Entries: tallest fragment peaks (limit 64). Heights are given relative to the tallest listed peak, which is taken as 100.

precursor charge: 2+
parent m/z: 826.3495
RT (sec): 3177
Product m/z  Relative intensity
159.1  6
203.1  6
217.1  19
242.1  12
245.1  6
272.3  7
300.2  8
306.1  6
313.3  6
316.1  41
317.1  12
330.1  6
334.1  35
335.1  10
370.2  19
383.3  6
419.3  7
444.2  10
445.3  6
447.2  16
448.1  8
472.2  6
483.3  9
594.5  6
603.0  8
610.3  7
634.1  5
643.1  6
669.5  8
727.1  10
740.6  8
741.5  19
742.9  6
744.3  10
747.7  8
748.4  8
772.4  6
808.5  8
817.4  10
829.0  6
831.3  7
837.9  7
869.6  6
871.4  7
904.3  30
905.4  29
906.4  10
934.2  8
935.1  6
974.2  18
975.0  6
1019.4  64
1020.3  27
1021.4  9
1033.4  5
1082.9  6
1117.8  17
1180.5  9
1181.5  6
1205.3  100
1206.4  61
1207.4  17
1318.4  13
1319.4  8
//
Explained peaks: 242.1 y_2 +GR[+10.0083] | 313.3 y_3 +A | 370.2 y_4 +G | 483.3 y_5 +I | 643.1 y_6 +C[+57.0215] | 744.3 y_7 +T | 904.3 y_8 +C[+57.0215] | 1019.4 y_9 +D | 1205.3 y_10 +W | 1318.4 y_11 +I | 203.1 b_2 +DS | 334.1 b_3 +M | 447.2 b_4 +I | 748.4 b_6 +WD | 316.1 b_3-H2O | 306.1 a_3 | 419.3 a_4 | 817.4 precursor-H2O(2+) | 159.1 Imm-W | 1020.3 y_9+i | 1206.4 y_10+i | 1319.4 y_11+i
Candidate: DSMIWDC[+57.0215]TC[+57.0215]IGAGR[+10.0083] - 99%
Modified residues: carbamidomethylation on C7, carbamidomethylation on C9 and a heavy SILAC label on R14 | Calculated monoisotopic mass: 1650.6828 Da | Precursor error: +1.0 ppm | Share of listed intensity explained: 57% | Bond coverage: 11 of 13 | Measured neutral mass: 1650.684 Da | Residues the ladder does not order: D1-S2, G13-R14

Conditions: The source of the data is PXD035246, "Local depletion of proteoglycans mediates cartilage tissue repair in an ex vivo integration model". Species of origin: Sus scrofa domesticus. Digestion enzyme: trypsin. Run on Orbitrap Fusion Lumos, fragmented with HCD. MS2 resolution: low (0.5 m/z tolerance).